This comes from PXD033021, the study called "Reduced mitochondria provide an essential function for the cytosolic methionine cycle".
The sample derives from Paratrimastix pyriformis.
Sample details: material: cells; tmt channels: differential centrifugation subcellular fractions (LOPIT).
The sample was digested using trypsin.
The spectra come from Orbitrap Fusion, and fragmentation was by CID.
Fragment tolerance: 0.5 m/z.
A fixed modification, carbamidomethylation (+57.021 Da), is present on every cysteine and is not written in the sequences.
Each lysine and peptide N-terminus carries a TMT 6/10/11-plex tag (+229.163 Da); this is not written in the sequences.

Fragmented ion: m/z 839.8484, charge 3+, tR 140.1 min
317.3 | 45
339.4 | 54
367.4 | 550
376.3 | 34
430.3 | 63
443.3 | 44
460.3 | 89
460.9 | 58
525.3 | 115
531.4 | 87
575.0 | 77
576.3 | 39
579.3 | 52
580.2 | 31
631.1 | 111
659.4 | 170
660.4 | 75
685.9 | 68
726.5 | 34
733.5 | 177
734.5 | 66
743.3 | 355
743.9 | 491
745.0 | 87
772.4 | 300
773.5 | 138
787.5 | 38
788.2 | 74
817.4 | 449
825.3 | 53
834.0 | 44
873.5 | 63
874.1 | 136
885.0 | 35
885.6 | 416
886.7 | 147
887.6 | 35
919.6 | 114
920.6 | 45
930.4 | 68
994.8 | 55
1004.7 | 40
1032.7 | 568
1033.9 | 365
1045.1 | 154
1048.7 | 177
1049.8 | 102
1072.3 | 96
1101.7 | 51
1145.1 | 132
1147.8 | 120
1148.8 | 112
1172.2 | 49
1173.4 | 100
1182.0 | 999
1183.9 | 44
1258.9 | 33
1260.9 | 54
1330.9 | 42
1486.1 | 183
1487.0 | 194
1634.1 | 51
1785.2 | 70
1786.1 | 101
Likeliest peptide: SLTQLLFPQLVEADKK - 0.99
Chemical formula: C108[13C]12H200N23[15N]3O31 | Mass error: +1.9 ppm | Intensity explained: 65% | Bond coverage: 13 of 15 | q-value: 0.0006 | Source protein: Pyruvate, phosphate dikinase (PPDK, A0SNX6) | Residues: 366-381 | Species: Paratrimastix pyriformis | Peptide ends: one end was not made by the enzyme | Order not shown by the fragments: P8-Q9, A13-D14
What each peak is: y1 = 376.3 | y2 = 733.5 | y2(2+) = 367.4 | y4 = 919.6 | y4(2+) = 460.3 | y5 = 1048.7 | y5(2+) = 525.3 | y6 = 1147.8 | y7 = 1260.9 | y7(2+) = 631.1 | y9 = 1486.1 | y9(2+) = 743.9 | y10(2+) = 817.4 | y11(2+) = 873.5 | y14(2+) = 1045.1 | b1 = 317.3 | b2 = 430.3 | b3 = 531.4 | b4 = 659.4 | b5 = 772.4 | b6 = 885.6 | b6(2+) = 443.3 | b7 = 1032.7 | b14 = 1785.2 | b11-18(2+) = 726.5 | a7 = 1004.7 | p-18(3+) = 834.0 | b4+i = 660.4 | y2+i = 734.5 | b5+i = 773.5 | b6+i = 886.7 | y4+i = 920.6 | b7+i = 1033.9 | y5+i = 1049.8 | y9+i = 1487.0